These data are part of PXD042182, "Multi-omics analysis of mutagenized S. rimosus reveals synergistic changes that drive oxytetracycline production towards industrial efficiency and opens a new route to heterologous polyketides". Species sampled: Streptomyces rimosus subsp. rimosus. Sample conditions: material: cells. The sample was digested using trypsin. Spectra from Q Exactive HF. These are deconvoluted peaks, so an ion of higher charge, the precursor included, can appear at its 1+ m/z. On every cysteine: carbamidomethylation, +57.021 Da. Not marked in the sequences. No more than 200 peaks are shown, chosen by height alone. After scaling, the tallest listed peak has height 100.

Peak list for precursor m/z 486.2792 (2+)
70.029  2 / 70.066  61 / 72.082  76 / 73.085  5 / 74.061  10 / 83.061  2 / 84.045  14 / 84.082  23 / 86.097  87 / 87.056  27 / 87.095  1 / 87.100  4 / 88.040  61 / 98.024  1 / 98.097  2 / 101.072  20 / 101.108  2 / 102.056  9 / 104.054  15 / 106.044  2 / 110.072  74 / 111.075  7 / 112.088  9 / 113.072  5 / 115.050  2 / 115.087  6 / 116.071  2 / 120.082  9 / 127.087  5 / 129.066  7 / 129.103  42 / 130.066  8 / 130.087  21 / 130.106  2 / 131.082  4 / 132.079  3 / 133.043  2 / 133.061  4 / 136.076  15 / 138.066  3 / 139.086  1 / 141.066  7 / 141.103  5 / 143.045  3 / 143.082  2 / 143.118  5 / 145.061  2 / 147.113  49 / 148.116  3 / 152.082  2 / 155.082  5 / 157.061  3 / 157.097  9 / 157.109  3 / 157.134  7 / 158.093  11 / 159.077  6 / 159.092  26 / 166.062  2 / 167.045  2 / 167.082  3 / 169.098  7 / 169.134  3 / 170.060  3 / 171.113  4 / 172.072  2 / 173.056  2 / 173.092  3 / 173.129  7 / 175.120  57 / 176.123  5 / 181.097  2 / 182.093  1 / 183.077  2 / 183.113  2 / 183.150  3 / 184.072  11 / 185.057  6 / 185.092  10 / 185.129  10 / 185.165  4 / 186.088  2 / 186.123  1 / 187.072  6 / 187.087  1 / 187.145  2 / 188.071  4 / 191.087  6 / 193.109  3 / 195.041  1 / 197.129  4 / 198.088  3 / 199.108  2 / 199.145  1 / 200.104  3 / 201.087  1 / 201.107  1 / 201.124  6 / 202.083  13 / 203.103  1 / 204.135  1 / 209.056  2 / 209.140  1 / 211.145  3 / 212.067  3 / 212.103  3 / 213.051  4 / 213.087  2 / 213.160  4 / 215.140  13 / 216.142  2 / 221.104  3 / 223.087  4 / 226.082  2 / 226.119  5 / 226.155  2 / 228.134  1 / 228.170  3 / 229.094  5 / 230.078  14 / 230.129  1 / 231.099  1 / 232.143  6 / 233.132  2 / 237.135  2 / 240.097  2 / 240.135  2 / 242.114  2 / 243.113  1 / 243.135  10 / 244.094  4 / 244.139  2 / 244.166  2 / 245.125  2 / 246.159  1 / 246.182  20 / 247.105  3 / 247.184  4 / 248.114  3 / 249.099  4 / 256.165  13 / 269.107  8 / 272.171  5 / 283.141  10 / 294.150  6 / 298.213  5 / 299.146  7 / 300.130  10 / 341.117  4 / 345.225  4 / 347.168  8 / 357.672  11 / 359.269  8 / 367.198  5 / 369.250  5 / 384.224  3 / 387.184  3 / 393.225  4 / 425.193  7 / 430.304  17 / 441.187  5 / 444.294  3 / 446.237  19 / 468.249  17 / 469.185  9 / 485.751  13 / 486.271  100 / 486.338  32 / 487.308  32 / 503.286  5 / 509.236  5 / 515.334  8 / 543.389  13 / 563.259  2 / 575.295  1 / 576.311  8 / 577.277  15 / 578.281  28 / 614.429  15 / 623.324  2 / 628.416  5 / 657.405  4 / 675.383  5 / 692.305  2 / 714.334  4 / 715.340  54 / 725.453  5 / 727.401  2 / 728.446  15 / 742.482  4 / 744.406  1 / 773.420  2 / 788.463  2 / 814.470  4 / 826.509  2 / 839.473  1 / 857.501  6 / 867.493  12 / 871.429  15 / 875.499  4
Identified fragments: y1+ (147.113) | y2+ (246.182) | y3+ (359.269) | y4+ (430.304) | y5+ (543.389) | y6+ (614.429) | y7+ (742.482) | b2+ (230.078) | y1-H2O+ (129.103) | y1-NH3+ (130.087) | y2-H2O+ (228.170) | y7-NH3+ (725.453) | b2-H2O+ (212.067) | b2-NH3+ (213.051) | a1+ (87.056) | a2+ (202.083) | int(ALA) (256.165) | int(LAL) (298.213) | int(ALAL) (369.250) | int(QALA) (384.224) | Imm-V (72.082) | Imm-Q-NH3 (84.045) | Imm-K-NH3 (84.082) | Imm-L/I (86.097) | Imm-D (88.040) | Imm-Q (101.072) | Imm-K (101.108) | Imm-V M+1 (73.085) | Imm-L/I M+1 (87.100) | y1-H2O+ M+1 (130.106) | y1+ M+1 (148.116) | y2+ M+1 (247.184)
Assignment: NDQALALVK
How sure: 0.99
Alternatives: n/a
Theoretical neutral mass: 970.5447 Da
Share of listed intensity explained: 33%
Bond coverage: 7 of 8